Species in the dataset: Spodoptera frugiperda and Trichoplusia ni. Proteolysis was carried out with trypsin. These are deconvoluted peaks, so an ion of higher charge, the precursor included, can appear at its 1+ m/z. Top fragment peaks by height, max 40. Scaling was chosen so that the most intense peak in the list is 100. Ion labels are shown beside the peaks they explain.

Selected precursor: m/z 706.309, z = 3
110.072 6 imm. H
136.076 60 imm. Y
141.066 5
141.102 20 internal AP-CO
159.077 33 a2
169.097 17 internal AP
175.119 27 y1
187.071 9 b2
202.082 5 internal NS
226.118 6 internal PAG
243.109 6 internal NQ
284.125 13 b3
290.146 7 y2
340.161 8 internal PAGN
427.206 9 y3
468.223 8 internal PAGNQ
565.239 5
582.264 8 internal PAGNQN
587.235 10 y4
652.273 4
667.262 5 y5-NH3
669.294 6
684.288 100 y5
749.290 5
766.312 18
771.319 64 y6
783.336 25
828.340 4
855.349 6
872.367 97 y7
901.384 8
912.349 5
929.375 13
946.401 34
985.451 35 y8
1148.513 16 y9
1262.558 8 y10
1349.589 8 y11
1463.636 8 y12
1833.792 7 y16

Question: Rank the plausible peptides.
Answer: DAPAGNQNSNYLTSPC[Carbamidomethyl]HDR
Assignment confidence: firm

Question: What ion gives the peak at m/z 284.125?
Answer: The identity of the m/z 284.125 peak is b3: the first 3 residues (DAP), charge 1+.